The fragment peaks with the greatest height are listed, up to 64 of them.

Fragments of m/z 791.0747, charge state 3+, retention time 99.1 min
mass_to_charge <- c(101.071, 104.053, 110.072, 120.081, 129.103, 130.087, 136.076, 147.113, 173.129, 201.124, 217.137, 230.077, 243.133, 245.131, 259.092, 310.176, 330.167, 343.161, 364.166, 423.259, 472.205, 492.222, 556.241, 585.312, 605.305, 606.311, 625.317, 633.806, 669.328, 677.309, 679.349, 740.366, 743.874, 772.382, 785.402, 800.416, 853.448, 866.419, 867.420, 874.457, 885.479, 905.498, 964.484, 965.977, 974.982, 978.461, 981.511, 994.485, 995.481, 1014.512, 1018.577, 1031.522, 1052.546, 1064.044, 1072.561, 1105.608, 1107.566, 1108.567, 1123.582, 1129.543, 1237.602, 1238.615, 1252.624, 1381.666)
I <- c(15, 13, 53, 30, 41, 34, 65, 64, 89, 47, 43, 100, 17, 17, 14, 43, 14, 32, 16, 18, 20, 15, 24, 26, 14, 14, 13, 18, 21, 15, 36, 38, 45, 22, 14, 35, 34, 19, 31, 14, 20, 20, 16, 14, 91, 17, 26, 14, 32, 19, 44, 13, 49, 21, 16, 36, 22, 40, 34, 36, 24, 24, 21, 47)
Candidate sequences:
1. MIIYRDLISHDELFSDIYK, probability 99%
Calculated monoisotopic mass: 2370.1930 Da
Share of listed intensity explained: 56%
Bonds covered: 12 of 18
From protein: Translationally-controlled tumor protein (Tpt1, P63028)
Location: 1-19
Stretches of unproven order: M1-I2, I3-L7, S15-D16
Peak annotations: M immonium at 104.053, H immonium at 110.072, F immonium at 120.081, y1-H2O at 129.103, y1-NH3 at 130.087, Y immonium at 136.076, y1 at 147.113, int(IS-CO) at 173.129, int(IS) at 201.124, a2 at 217.137, int(EL) at 243.133, b2 at 245.131, y2 at 310.176, y3 at 423.259, y5 at 625.317, y10++ at 633.806, y11++ at 677.309, b11++ at 679.349, b12++ at 743.874, y6 at 772.382, prec-NH3+++ at 785.402, b13++ at 800.416, y7 at 885.479, b7 at 905.498, b16-H2O++ at 965.977, b16++ at 974.982, y8 at 1014.512, b8 at 1018.577, b17++ at 1031.522, y17++ at 1064.044, b9 at 1105.608, y9 at 1129.543

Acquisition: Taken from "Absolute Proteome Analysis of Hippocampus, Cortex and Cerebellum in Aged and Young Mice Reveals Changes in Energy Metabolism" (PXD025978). Organism: Mus musculus. Recorded for this sample: strain: C57BL/10J; extract: SDS lysate, MED FASP LysC and trypsin digest. Protease for the digest: trypsin. Fragmentation by HCD; spectra measured on Q Exactive HF.